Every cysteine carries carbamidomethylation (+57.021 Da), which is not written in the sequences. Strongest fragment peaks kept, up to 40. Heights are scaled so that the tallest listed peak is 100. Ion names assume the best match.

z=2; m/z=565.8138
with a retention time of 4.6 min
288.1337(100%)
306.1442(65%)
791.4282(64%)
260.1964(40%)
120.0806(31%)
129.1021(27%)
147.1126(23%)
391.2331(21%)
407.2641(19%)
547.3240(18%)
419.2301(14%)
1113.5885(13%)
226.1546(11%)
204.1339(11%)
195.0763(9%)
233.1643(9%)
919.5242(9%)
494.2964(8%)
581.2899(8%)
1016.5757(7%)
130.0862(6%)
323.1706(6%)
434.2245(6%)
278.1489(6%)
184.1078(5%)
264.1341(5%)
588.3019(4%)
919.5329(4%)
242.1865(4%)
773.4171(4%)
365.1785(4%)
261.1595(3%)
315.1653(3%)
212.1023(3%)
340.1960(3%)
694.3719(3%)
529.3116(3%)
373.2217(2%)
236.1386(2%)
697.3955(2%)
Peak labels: 120.0806 is imm(F), 129.1021 is y1-H2O, 130.0862 is y1-NH3, 147.1126 is y1, 184.1078 is a2, 195.0763 is b2-NH3, 204.1339 is y2, 212.1023 is b2, 315.1653 is y3-H2O, 323.1706 is b3-NH3, 340.1960 is b3, 434.2245 is y4, 581.2899 is y5, 588.3019 is int PIFTE, 694.3719 is y6, 697.3955 is b6, 773.4171 is y7-H2O, 791.4282 is y7, 919.5242 is y8, 1016.5757 is y9
Peptide: NPKPIFTEGK
P(correct): 0.99
Also possible: -
Modifications: none; Elemental formula: C52H83N13O15; Cleavages seen: 8 of 9; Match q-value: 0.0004; Observed mass: 1129.613 Da; Order not fixed by the main ion series: T7-E8

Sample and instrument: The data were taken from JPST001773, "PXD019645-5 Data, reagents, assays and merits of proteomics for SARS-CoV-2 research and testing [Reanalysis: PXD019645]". Digestion enzyme: trypsin. Mass spectrometer: Orbitrap Fusion Lumos.